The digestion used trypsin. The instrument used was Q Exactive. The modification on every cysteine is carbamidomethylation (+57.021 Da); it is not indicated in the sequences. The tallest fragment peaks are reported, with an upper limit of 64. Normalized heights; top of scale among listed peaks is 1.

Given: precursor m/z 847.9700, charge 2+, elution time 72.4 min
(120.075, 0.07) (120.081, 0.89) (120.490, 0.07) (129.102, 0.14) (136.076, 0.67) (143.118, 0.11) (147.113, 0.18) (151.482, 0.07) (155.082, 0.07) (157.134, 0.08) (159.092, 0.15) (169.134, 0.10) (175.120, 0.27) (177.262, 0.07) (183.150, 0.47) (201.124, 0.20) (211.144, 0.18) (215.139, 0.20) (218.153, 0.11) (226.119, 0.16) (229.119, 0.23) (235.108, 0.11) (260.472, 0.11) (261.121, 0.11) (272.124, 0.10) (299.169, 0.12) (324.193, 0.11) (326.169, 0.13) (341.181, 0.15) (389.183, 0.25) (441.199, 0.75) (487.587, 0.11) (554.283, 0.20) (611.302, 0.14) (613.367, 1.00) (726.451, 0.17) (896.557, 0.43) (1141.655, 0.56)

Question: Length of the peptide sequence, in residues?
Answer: The peptide has 16 residues.

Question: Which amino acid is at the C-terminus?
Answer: R (arginine).

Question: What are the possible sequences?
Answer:
1) (-17.03)-QTLDLGSTGLLPLEVR - very high

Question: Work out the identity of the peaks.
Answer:
y5: 613.367
b4: 441.199
y11: 1141.655
internal LP-CO: 183.150
y8: 896.557
y1: 175.120
internal LD: 229.119
internal LD-CO: 201.124
b5: 554.283
internal TL: 215.139
internal LP: 211.144
y6: 726.451
b6: 611.302
b3: 326.169

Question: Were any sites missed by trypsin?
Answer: No missed sites.

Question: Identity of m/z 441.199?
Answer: The annotation at m/z 441.199 is b4, which stands for the first 4 residues (QTLD), charge 1+.

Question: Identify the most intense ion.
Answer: m/z 613.367 corresponds to y5, i.e. the last 5 residues (PLEVR), charge 1+.

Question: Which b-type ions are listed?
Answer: b3, b4, b5 and b6.